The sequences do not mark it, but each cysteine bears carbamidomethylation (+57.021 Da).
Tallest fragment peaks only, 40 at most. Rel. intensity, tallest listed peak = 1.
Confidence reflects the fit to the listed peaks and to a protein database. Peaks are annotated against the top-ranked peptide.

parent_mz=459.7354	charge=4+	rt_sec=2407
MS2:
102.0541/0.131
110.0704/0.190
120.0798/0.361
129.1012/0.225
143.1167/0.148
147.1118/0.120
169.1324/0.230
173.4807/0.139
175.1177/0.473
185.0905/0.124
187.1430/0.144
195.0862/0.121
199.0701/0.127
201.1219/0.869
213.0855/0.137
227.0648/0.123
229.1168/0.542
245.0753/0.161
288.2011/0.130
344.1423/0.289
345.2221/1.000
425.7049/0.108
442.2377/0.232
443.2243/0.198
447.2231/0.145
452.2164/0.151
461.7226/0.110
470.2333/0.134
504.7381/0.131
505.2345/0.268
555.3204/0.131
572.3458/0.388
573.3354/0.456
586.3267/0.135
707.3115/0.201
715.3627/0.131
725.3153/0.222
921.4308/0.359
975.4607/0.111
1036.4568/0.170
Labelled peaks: 175.1177 -> y1, 288.2011 -> y2, 345.2221 -> y3, 572.3458 -> y5, 229.1168 -> b2, 344.1423 -> b3, 442.2377 -> y4-NH3, 555.3204 -> y5-NH3, 201.1219 -> a2, 185.0905 -> int(DP-CO), 195.0862 -> int(GH), 213.0855 -> int(DP), 227.0648 -> int(ED-H2O), 245.0753 -> int(ED), 102.0541 -> immonium E, 110.0704 -> immonium H
Possible peptides:
#1 VEDPVGHKDDTALNGIR | 0.90
PTMs: none
Molecular formula: C77H126N24O28
Theoretical neutral mass: 1834.9173 Da
Precursor error: -2.6 ppm
Explained intensity: 53%
Bond coverage: 6 of 16
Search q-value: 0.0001
Protein match: Vitelline membrane outer layer 1-like protein (H4Q32_019813, A0ABQ8LP29)
Order taken from the database: V1-E2, P4-A12, L13-N14

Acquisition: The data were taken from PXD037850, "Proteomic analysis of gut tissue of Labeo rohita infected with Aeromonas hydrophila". Sample: Labeo rohita. Experimental condition: material: intestine tissue; treatment: vehicle (PBS injection); time: 48 hours post infection. Digest: trypsin. The peptide ions were fragmented by HCD; the mass spectrometer was Orbitrap Fusion.